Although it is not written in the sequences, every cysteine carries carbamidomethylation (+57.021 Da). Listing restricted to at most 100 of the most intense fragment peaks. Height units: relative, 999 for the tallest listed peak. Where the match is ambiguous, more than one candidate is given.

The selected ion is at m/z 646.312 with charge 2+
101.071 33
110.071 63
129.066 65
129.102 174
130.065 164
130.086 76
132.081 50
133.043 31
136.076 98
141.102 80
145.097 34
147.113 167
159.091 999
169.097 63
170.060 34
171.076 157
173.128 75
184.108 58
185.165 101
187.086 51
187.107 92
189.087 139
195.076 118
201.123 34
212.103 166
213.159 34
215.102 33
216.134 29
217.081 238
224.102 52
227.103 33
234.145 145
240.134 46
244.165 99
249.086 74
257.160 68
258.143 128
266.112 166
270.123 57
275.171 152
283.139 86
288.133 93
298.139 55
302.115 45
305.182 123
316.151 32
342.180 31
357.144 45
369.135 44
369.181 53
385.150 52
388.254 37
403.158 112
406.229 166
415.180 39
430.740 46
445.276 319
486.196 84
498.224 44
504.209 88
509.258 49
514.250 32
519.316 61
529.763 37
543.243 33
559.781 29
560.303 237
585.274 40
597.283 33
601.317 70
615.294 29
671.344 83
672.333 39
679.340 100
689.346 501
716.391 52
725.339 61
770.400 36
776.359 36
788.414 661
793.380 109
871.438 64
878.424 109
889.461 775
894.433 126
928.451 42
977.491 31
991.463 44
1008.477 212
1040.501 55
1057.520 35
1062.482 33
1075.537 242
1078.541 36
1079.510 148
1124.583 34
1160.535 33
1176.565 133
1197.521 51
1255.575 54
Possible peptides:
1) TDWTVEDGLQK (confidence 99%)
Modified residues: none | Formula: C56H86N14O21
Fragment matches:
imm(Q) 101.07
y1-18 129.10
y1-17 130.09
y1 147.11
imm(W) 159.09
internal-TV-28 173.13
a2 189.09
internal-TV 201.12
b2 217.08
y2-18 257.16
y2-17 258.14
internal-WT-18 270.12
y2 275.17
internal-WT 288.13
internal-DW 302.12
b3-18 385.15
y3 388.25
b3 403.16
internal-EDGL 415.18
y4 445.28
b4-18 486.20
b4 504.21
y9-17^2 529.76
y5 560.30
y6 689.35
y7-18 770.40
y7 788.41
y8 889.46
y9-18 1057.52
y9 1075.54

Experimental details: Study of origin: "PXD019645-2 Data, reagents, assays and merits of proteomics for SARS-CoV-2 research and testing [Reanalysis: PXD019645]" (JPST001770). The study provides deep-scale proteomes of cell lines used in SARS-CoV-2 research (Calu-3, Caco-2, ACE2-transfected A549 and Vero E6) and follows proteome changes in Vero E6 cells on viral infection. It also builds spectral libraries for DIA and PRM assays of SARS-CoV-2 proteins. Proteins were digested with trypsin. Instrument = Orbitrap Fusion Lumos.